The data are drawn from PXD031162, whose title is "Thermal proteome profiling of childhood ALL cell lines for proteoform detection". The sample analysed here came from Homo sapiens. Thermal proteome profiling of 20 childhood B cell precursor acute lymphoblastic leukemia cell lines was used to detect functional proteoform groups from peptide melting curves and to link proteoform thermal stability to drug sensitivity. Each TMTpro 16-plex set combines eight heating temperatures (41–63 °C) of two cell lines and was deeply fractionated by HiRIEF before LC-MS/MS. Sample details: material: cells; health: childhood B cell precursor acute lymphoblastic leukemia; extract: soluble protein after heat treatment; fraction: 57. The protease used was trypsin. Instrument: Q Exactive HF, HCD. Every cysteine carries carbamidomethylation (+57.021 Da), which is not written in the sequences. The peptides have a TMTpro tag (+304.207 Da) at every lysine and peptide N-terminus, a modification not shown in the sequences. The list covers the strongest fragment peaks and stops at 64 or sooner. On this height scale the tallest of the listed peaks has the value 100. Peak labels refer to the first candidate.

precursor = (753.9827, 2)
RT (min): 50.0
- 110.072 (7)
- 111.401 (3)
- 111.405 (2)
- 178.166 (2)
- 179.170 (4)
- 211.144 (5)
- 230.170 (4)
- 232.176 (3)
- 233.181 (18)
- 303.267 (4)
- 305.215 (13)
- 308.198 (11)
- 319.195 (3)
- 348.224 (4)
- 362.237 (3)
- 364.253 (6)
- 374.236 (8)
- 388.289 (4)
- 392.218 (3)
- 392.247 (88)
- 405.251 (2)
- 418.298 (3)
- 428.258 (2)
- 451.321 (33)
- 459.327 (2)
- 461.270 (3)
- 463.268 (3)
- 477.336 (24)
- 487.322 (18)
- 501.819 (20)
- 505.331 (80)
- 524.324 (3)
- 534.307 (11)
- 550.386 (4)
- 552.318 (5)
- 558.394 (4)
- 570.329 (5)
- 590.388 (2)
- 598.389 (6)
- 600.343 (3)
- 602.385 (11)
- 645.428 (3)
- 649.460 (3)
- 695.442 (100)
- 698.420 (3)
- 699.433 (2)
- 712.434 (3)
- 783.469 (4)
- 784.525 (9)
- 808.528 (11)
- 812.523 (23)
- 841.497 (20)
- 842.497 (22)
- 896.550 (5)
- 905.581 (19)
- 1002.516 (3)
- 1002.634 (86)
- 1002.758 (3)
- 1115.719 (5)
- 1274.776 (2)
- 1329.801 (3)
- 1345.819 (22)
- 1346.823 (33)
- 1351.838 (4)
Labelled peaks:
451.321	y1
598.389	y2
695.442	y3
808.528	y4
905.581	y5
1002.634	y6
501.819	y6^2+
1115.719	y7
392.247	b1
505.331	b2
602.385	b3
699.433	b4
812.523	b5
487.322	b2-18
364.253	a1
477.336	a2
784.525	a5
211.144	int(LP)
308.198	int(LPP)
405.251	int(PPLP)
552.318	int(PPLPF)
305.215	tag ion
Peptide: SLPPLPFK, high
PTMs: only the fixed ones
Theoretical neutral mass: 1505.9467 Da
Matched intensity: 70%
Bonds covered: 7 of 7
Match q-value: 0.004
Organism: Homo sapiens
Precursor neutral mass: 1505.951 Da